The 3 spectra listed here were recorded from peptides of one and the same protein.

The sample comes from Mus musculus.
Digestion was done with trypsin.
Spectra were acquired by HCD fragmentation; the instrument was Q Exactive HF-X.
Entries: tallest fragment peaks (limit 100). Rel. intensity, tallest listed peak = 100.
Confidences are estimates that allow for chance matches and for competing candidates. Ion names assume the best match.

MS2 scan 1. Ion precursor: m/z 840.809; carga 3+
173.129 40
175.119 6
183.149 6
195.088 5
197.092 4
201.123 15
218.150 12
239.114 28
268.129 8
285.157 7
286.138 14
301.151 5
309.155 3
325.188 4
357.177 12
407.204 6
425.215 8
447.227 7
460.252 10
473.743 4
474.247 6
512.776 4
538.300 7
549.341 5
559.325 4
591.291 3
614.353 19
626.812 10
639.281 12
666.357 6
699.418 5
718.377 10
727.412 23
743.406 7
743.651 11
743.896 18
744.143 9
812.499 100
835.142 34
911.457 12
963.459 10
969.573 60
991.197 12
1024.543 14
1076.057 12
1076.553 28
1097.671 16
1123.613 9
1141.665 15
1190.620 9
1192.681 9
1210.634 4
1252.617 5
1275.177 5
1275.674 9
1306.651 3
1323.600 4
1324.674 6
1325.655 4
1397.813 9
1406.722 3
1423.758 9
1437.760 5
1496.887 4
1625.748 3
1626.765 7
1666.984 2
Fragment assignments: 201.123 [y2-17], 218.150 [y2], 239.114 [b2], 301.151 [int(VSN)], 407.204 [b4-18], 425.215 [b4], 447.227 [b9-18^2], 460.252 [y4], 512.776 [b10^2], 538.300 [b5], 549.341 [y10^2], 559.325 [y5], 666.357 [b6], 835.142 [prec-17^3], 911.457 [b9], 969.573 [y9], 1024.543 [b10], 1097.671 [y10], 1123.613 [b11], 1141.665 [y22^2], 1210.634 [b12], 1397.813 [y13], 1406.722 [b14-17], 1423.758 [b14], 1496.887 [y14], 1666.984 [y16]
Proposed peptides:
1) HTSVIQSTGLVSNVKPLSLVNQAK, probability 99%

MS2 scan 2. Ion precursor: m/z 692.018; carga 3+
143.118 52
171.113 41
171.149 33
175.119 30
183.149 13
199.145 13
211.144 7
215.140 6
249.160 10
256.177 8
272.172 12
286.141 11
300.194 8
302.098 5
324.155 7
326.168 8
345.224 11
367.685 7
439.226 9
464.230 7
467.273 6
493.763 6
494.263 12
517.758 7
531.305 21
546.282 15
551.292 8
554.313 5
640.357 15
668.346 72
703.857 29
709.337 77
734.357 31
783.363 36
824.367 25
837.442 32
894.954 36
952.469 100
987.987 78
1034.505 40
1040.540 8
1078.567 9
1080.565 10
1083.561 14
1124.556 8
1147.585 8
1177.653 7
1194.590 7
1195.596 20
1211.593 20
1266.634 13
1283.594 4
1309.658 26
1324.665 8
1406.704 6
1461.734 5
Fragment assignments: 143.118 [a2], 171.113 [b2], 175.119 [y1], 183.149 [int(IP-28)], 211.144 [int(IP)], 286.141 [b3], 302.098 [int(ADD)], 326.168 [int(PLD)], 464.230 [b8^2], 517.758 [y8^2], 546.282 [y4], 709.337 [y5], 824.367 [y6], 837.442 [y13^2], 894.954 [y14^2], 952.469 [y15^2], 987.987 [y16^2], 1034.505 [y8], 1040.540 [b9], 1147.585 [y9]
Proposed peptides:
1) VADDQELRIPLDYGWQR, probability 99%

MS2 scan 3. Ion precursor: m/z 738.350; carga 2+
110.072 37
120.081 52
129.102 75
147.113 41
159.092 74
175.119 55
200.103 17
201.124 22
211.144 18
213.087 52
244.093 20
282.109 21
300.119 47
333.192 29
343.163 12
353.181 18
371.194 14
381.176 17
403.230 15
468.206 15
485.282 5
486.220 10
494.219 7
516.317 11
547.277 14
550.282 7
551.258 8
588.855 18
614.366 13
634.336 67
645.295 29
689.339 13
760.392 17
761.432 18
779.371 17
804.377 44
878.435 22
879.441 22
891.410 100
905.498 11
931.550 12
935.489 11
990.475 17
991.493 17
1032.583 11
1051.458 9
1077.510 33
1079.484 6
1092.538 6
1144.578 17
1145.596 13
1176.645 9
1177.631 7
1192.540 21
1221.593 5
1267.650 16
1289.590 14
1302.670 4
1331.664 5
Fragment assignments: 159.092 [W immonium], 175.119 [y1], 282.109 [int(SPD-18)], 300.119 [int(SPD)], 381.176 [b4-18], 468.206 [b5-18], 486.220 [b5], 547.277 [y3], 645.295 [y11^2], 804.377 [y6], 891.410 [y7], 990.475 [y8], 1077.510 [y9], 1192.540 [y10], 1289.590 [y11]
Proposed peptides:
1) VSPDSVSGAEWWR, probability 99%
Another precursor seems to contribute: LGEHNIDVLEGNEQFINAAK, 3+, precursor 737.71. Ions: 147.113 [y1], 403.230 [y4], 516.317 [y5], 551.258 [b5], 779.371 [b7], 878.435 [b8]

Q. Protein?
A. Bromodomain adjacent to zinc finger domain protein 2B (Baz2b, A2AUY4).